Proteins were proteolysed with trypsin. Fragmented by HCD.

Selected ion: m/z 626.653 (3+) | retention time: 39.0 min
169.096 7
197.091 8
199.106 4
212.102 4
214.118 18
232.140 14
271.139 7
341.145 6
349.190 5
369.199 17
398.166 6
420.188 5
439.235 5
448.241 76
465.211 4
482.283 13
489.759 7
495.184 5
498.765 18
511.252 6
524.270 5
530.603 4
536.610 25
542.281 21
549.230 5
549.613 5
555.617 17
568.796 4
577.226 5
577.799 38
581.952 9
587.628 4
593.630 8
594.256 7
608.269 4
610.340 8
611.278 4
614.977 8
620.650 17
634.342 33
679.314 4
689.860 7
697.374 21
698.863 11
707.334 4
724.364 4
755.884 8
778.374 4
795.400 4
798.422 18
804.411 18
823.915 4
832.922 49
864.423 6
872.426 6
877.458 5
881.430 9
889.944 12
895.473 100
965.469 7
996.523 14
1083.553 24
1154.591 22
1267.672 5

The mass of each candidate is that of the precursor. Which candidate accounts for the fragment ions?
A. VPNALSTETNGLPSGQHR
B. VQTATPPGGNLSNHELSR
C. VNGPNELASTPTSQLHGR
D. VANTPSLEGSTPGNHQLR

The peptide is VNGPNELASTPTSQLHGR (C). How many b and y ions match? 1 for A, 1 for B, 28 for C and 2 for D.

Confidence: near certain
Matched peaks:
232.140	y2
369.199	y3
482.283	y4
610.340	y5
697.374	y6
349.190	y6^2+
798.422	y7
895.473	y8
448.241	y8^2+
996.523	y9
498.765	y9^2+
1083.553	y10
542.281	y10^2+
1154.591	y11
577.799	y11^2+
1267.672	y12
634.342	y12^2+
698.863	y13^2+
755.884	y14^2+
804.411	y15^2+
536.610	y15^3+
832.922	y16^2+
555.617	y16^3+
889.944	y17^2+
593.630	y17^3+
214.118	b2
271.139	b3
611.278	b6
724.364	b7
795.400	b8
823.915	b16^2+
877.458	y8-H2O
439.235	y8-H2O^2+
489.759	y9-H2O^2+
568.796	y11-H2O^2+
689.860	y13-H2O^2+
881.430	y17-NH3^2+
197.091	b2-NH3
465.211	b5-NH3
594.256	b6-NH3
707.334	b7-NH3
778.374	b8-NH3
864.423	b9-H2O
965.469	b10-H2O
620.650	prec-H2O^3+
199.106	TP internal
212.102	PN internal
341.145	PNE internal
398.166	GPNE internal